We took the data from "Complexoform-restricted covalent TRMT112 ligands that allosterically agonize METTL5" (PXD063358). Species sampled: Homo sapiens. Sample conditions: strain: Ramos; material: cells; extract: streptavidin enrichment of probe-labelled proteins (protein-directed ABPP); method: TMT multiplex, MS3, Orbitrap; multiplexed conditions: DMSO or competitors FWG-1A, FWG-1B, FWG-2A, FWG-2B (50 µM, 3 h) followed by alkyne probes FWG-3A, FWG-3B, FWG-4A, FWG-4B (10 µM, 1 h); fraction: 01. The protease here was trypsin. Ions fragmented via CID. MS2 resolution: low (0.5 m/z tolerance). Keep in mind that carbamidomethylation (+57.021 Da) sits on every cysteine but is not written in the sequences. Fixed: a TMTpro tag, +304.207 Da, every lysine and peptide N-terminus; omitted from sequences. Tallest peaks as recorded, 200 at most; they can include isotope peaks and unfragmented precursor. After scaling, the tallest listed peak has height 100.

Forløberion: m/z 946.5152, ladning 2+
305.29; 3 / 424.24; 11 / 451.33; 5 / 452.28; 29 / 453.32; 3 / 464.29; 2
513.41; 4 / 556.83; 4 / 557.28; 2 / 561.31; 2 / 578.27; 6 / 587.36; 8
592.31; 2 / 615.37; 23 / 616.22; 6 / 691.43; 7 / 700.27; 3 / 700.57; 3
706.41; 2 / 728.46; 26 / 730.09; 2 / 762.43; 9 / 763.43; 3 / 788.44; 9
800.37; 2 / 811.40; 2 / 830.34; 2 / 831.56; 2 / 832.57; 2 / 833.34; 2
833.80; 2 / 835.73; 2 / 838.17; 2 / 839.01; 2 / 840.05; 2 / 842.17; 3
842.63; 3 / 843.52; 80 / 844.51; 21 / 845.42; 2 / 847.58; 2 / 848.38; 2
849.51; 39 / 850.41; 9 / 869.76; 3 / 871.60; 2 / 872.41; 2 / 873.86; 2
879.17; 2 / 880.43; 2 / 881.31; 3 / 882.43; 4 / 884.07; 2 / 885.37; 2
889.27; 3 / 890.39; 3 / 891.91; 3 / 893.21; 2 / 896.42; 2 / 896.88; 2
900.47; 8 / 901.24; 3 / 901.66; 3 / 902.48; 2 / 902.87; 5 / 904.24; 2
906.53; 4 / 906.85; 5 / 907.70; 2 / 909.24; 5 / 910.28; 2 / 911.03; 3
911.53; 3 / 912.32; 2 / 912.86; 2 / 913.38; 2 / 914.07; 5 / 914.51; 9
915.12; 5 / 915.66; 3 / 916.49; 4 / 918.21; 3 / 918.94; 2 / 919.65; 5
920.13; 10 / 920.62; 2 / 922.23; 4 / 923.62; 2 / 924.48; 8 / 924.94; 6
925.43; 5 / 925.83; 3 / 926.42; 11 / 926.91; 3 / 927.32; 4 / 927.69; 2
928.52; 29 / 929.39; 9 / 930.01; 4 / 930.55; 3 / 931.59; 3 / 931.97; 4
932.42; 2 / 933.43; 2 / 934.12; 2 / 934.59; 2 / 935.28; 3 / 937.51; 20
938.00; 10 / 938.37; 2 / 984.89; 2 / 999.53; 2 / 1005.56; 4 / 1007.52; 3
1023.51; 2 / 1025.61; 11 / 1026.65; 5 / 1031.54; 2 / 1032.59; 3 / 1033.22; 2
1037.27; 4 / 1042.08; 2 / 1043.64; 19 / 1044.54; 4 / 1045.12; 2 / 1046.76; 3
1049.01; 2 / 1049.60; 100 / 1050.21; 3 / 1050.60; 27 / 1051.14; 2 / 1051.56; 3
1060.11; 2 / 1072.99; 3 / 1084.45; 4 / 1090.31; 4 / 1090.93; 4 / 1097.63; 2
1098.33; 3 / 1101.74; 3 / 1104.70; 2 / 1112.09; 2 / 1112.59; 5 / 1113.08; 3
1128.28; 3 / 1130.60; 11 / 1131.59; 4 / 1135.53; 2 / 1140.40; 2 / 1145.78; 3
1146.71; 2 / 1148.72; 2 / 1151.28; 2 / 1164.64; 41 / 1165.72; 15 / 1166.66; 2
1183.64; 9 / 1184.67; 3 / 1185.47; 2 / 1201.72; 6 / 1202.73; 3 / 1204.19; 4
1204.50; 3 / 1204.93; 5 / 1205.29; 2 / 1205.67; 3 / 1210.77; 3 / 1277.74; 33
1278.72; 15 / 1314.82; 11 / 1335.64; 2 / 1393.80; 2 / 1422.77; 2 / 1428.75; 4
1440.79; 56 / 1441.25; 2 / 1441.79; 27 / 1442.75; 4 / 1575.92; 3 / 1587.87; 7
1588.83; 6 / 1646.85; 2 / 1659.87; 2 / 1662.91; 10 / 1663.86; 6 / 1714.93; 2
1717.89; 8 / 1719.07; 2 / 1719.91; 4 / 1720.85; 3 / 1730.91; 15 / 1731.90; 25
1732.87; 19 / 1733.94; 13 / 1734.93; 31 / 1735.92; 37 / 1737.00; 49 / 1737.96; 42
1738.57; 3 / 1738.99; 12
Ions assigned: y10+ = 1049.60, b4+ = 843.52, y13+ = 1440.79, y11+ = 1164.64, y8+ = 849.51, y12+ = 1277.74, b1+ = 452.28, b3+ = 728.46, b2+ = 615.37, b4+ iso1 = 844.51, prec-H2O++ = 937.51, b6+ = 1043.64, y11+ iso1 = 1165.72, y12+ iso1 = 1278.72, b7+ = 1130.60, b9+ = 1314.82, b5-H2O+ = 926.42, b6-H2O+ = 1025.61, a1+ = 424.24, b8-H2O+ = 1183.64, y7+ = 762.43, y8+ iso1 = 850.41, b13+ = 1717.89, a2+ = 587.36, y6+ = 691.43, b2+ iso1 = 616.22, y5+ = 578.27, b8+ = 1201.72, b7-H2O+ = 1112.59, b6-H2O+ iso1 = 1026.65, b10+ = 1428.75, b6+ iso1 = 1044.54, b7+ iso1 = 1131.59, b8-H2O+ iso1 = 1184.67, b1+ iso1 = 453.32, y10-NH3+ = 1032.59, b11+ = 1575.92, y7+ iso1 = 763.43, b8+ iso1 = 1202.73, y5-NH3+ = 561.31, y13-H2O+ = 1422.77, y4+ = 464.29, b13+ iso1 = 1719.07
Candidate peptides:
  FYLDTVSALNFAAR (99%)
Mods: only the fixed ones; Monoisotopic mass: 1891.0164 Da; Mass error: -0.3 ppm; Explained intensity: 47%